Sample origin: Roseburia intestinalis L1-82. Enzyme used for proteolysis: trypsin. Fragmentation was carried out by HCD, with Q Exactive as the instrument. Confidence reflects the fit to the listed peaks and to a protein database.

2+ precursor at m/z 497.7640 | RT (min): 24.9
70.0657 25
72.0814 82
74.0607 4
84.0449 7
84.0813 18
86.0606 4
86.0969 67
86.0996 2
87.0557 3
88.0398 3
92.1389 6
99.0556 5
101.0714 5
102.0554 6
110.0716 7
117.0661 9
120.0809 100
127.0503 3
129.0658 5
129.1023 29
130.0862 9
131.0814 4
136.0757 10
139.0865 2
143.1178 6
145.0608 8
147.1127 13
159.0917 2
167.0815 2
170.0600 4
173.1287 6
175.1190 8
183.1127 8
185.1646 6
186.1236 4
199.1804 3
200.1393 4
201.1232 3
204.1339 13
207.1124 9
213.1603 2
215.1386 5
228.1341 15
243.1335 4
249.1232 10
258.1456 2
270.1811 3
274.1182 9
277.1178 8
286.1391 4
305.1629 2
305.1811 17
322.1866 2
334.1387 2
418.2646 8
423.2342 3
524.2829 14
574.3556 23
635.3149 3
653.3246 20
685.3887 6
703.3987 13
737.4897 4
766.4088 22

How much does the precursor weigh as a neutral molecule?
From (m/z − 1.00728) × 2 we get 993.513 Da.

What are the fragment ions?
147.1127,y1 +K
204.1339,y2 +G
305.1811,y3 +T
418.2646,y4 +L
574.3556,y6 +GV
703.3987,y7 +E
145.0608,b2 +GS
129.1023,y1-18
130.0862,y1-17
186.1236,y2-18
685.3887,y7-18
127.0503,b2-18
274.1182,b3-18
117.0661,a2
185.1646,internal-VL-28
213.1603,internal-VL
215.1386,internal-LT
249.1232,internal-FE-28
270.1811,internal-GVL
277.1178,internal-FE
286.1391,internal-EGV
334.1387,internal-FEG
72.0814,V immonium
74.0607,T immonium
84.0449,E-18 immonium
84.0813,K-17 immonium
86.0969,L/I immonium
102.0554,E immonium
120.0809,F immonium

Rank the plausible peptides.
GSFEGVLTGK, near certain, 99%
Likely co-fragmented peptide: AGVLETTFR (2+), giving b2 129.0658, y1 175.1190, b3 228.1341, y2 322.1866, y3 423.2342, y4 524.2829, y5 653.3246, y6 766.4088